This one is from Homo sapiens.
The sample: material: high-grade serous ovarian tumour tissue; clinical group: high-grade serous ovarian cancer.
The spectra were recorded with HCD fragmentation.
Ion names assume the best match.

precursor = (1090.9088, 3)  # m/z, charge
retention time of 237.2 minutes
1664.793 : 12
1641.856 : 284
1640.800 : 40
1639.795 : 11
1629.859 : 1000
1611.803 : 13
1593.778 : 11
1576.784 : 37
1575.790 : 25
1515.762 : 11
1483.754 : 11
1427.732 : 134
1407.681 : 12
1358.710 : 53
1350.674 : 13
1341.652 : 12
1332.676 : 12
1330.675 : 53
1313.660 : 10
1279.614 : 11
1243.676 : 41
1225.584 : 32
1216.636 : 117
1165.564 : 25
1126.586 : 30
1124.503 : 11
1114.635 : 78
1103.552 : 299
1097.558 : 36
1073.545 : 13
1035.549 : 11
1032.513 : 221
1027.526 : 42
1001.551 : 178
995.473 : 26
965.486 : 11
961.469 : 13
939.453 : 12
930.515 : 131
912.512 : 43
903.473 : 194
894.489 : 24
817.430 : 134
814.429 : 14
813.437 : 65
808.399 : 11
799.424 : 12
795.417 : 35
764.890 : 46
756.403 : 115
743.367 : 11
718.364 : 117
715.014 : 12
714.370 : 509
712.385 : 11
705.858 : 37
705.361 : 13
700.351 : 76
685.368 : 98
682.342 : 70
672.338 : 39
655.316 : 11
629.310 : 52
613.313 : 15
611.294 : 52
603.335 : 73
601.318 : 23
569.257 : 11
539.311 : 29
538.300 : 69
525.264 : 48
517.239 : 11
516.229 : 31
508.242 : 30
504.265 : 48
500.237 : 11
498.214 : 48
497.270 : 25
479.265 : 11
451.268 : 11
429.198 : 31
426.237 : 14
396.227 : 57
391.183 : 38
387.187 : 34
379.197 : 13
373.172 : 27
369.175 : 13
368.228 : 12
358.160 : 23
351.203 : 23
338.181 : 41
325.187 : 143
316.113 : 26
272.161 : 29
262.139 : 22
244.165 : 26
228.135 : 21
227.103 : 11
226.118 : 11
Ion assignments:
y2 +DK: 262.139
y3 +E: 391.183
y4 +L: 504.265
y5 +V: 603.335
y6 +D: 718.364
y7 +V: 817.430
y8 +L: 930.515
y9 +A: 1001.551
y10 +L: 1114.635
y11 +E: 1243.676
y12 +D: 1358.710
y15 +SLA: 1629.859
y3-H2O: 373.172
y6-H2O: 700.351
y8-H2O: 912.512
b23-H2O^2+: 1126.586
int(AIS): 272.161
int(ADE): 316.113
int(DEL): 358.160
int(SLAD): 387.187
int(LADE): 429.198
Top candidate: VGVGQVGMAC[+57.0215]AISILGKSLADELALVDVLEDK [high]
Modifications: carbamidomethylation on C10; Calculated mass: 3269.7251 Da; Precursor mass error: -6.3 ppm; Matched intensity: 37%; From protein: L-lactate dehydrogenase B chain (LDHB, P07195); Position in protein: 27-58; Order taken from the database: V1-K17, S18-A20, D31-K32